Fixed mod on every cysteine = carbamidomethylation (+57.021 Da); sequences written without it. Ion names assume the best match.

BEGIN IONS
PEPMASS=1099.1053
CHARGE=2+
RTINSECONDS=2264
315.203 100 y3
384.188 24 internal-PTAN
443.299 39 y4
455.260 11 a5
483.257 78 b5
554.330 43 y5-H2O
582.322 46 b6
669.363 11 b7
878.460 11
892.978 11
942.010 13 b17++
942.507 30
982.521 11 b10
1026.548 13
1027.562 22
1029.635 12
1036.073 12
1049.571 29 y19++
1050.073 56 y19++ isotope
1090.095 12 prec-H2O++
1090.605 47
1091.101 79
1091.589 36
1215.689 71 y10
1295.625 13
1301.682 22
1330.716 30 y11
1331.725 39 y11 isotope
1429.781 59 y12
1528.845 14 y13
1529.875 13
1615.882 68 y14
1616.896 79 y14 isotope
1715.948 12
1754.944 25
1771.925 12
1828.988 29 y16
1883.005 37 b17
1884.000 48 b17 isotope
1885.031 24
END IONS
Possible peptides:
  VPTANVSVVDLTCRLEKPAK [0.99]
Calculated mass: 2196.1936 Da
Precursor mass error: +1.1 ppm
Bond coverage: 10 of 19
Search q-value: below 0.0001

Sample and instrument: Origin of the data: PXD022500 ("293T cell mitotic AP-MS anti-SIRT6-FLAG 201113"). This sample is of Homo sapiens origin. Experimental condition: strain: HEK293T; material: cells; treatment: paclitaxel (mitotic arrest); time: mitosis; medium: DMEM with 10% fetal bovine serum; extract: anti-FLAG immunoprecipitation, in-gel digest. Digested with trypsin. The measurements used Q Exactive HF as the mass spectrometer and HCD for fragmentation.